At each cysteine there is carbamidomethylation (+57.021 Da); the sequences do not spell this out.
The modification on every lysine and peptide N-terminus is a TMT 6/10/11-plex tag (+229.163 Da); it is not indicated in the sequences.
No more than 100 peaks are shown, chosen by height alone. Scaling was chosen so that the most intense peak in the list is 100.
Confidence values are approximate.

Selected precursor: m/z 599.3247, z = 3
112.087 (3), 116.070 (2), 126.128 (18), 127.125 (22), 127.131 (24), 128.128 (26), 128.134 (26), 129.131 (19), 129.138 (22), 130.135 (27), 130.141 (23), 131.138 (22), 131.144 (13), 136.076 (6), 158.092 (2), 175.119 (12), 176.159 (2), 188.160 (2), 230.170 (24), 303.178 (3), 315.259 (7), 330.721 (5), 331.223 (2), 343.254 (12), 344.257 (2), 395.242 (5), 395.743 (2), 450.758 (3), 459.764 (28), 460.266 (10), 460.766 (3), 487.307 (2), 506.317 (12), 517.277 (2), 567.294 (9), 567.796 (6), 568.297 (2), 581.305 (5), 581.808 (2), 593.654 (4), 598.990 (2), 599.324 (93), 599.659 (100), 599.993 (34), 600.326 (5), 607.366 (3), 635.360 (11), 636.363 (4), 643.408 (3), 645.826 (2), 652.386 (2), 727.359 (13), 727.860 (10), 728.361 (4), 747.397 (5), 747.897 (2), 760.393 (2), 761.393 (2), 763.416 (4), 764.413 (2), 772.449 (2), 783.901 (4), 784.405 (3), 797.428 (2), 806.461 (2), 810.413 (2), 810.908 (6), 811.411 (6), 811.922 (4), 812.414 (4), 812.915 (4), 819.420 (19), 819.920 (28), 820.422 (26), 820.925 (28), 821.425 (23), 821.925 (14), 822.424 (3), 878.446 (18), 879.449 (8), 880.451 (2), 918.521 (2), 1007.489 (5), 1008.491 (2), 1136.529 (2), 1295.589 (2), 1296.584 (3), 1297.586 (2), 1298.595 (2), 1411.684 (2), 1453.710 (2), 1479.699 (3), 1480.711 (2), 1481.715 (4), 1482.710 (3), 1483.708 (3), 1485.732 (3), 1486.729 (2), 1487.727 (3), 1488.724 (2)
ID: IYEQDEEKQR
Match confidence: 99%
Mods: only the fixed ones; Monoisotopic mass: 1794.9518 Da; Share of listed intensity explained: 75%; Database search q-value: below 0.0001; From protein: Glyoxalase domain-containing protein 4 (Glod4, Q9CPV4); Species: Mus musculus
What each peak is:
112.087  R-NH3 immonium
126.128  reporter ion
127.125  reporter ion
127.131  reporter ion
128.128  reporter ion
128.134  reporter ion
129.131  reporter ion
129.138  reporter ion
130.135  reporter ion
130.141  reporter ion
131.138  reporter ion
131.144  reporter ion
136.076  Y immonium
158.092  y1-NH3
175.119  y1
230.170  intact tag
303.178  y2
315.259  a1
330.721  y3++
331.223  y3++ 13C
343.254  b1
344.257  b1 13C
395.242  y4++
395.743  y4++ 13C
450.758  y5-H2O++
459.764  y5++
460.266  y5++ 13C
460.766  y5++ 13C2
487.307  int. EK
506.317  b2
517.277  y6++
581.305  y7++
581.808  y7++ 13C
593.654  precursor-NH3+++
599.324  precursor+++
599.659  precursor+++ 13C
599.993  precursor+++ 13C2
600.326  precursor+++ 13C3
607.366  a3
635.360  b3
636.363  b3 13C
643.408  y3-NH3
645.826  y8++
727.359  y9++
727.860  y9++ 13C
728.361  y9++ 13C2
747.397  b8++
747.897  b8++ 13C
763.416  b4
764.413  b4 13C
772.449  y4-NH3
878.446  b5
879.449  b5 13C
880.451  b5 13C2
918.521  y5
1007.489  b6
1008.491  b6 13C
1136.529  b7
1453.710  y9

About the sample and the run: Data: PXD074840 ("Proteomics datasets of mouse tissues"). Taxonomy: Mus musculus. Conditions of this sample: strain: C57BL/6N; sex: male and female mixed in TMT set. Proteins were digested with trypsin. Instrument: Orbitrap Exploris 240 (fragmentation by HCD).